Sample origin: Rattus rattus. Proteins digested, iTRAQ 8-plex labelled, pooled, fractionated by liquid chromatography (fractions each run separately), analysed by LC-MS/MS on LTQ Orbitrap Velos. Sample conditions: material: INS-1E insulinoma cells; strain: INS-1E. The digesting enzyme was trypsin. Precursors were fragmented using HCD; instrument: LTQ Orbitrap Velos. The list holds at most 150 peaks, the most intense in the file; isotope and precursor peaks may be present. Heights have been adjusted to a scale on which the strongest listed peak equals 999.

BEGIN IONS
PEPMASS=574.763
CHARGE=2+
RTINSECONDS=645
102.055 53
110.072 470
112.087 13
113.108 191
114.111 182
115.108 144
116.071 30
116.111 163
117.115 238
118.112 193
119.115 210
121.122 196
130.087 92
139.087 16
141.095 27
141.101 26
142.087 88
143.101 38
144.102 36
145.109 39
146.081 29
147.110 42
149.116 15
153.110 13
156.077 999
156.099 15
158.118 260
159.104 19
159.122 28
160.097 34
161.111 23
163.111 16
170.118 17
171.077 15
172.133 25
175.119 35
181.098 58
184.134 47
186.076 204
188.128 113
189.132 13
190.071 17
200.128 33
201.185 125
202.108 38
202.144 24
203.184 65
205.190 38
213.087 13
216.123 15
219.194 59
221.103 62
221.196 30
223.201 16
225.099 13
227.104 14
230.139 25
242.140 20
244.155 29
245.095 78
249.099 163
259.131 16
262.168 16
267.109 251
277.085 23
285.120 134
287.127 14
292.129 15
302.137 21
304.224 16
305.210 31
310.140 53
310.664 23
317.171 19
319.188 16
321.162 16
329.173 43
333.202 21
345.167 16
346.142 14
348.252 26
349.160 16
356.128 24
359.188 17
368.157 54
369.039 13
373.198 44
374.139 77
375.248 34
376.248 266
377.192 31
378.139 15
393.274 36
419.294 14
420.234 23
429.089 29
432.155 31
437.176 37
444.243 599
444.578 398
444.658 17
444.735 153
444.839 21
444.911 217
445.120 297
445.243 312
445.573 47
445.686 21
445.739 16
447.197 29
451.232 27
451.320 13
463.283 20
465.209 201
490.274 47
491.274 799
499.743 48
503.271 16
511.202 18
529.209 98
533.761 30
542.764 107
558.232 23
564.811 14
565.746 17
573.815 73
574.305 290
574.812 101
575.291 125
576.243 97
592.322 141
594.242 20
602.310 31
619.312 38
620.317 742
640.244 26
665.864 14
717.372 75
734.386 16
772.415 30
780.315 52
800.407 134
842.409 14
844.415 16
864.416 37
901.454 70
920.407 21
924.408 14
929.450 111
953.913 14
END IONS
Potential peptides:
- [iTRAQ8plex]-ADEPM[Oxidation]EH - 99%
Modifications: an iTRAQ 8-plex tag on the N-terminus and oxidation on M5 | Share of listed intensity explained: 52% | Precursor neutral mass: 1147.511 Da | Residues the ladder does not order: none
Annotation: imm E 102.055, imm H 110.072, reporter 113.108, reporter 114.111, reporter 115.108, reporter 116.111, reporter 117.115, reporter 118.112, reporter 119.115, reporter 121.122, y1 156.077, int(EP) 227.104, int(PM[Oxidation]) 245.095, y2-H2O 267.109, int(M[Oxidation]E) 277.085, y2 285.120, whole tag 305.210, a1 348.252, int(EPM[Oxidation]-H2O) 356.128, y3-CH4SO 368.157, int(EPM[Oxidation]) 374.139, b1 376.248, y6-H2O++ 378.139, y3 432.155, a2 463.283, y4-CH4SO 465.209, b2 491.274, y4-H2O 511.202, y4 529.209, p-CH4SO++ 542.764, a3 592.322, b3-H2O 602.310, b3 620.317, y5-H2O 640.244, b4 717.372, b5-CH4SO 800.407, b5 864.416, b6-CH4SO 929.450